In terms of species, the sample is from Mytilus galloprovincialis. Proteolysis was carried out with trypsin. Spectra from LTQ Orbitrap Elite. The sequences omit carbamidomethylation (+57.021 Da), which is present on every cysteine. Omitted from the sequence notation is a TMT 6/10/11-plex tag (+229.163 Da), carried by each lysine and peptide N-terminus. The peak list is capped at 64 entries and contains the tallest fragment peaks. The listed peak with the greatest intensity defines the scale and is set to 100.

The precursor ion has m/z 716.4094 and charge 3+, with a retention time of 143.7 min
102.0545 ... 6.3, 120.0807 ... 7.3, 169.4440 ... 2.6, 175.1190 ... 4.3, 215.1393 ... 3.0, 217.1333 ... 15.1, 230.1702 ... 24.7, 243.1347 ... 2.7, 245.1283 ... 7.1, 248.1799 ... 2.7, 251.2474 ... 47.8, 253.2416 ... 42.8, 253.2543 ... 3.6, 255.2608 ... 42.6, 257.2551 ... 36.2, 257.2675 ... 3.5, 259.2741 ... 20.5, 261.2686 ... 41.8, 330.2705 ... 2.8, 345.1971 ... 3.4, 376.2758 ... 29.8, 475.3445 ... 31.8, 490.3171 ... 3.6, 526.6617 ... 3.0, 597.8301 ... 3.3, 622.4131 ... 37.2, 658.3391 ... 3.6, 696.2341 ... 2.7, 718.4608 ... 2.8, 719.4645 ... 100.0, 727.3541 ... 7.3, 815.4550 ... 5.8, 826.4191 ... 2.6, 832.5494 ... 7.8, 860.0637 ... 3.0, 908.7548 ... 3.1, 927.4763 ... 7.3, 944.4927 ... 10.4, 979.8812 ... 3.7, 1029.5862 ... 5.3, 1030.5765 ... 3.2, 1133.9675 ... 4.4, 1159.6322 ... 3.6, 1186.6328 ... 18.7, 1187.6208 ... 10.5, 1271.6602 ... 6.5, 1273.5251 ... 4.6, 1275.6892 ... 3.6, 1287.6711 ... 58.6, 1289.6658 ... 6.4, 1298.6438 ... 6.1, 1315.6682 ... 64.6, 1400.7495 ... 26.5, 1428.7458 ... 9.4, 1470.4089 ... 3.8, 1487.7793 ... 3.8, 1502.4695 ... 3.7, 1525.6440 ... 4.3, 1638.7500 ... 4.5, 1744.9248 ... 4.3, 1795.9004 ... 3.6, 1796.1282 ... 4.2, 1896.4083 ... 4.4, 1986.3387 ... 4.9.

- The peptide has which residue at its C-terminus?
  It is lysine (K).

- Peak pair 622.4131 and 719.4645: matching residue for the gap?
  A residue mass of 97.0528, that of proline (P), matches the observed gap of 97.0514.

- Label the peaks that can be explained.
  y1 376.28, y2 475.34, y3 622.41, y4 719.46, y5 832.55, b1 345.20, b6 944.49, b8 1186.63, b9 1315.67, b9^2+ 658.34, b10 1428.75, y12-NH3^2+ 815.46, b4-NH3 727.35, b5-NH3 826.42, b6-NH3 927.48, b9-NH3 1298.64, a9 1287.67, a10 1400.75, internal TL 215.14, internal PF-CO 217.13, internal LE 243.13, internal PF 245.13, E immonium 102.05, F immonium 120.08, intact tag 230.17

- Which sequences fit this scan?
  DRENVTLEEIPFVK
Match confidence: almost certain, 99%
Competing matches: none in contention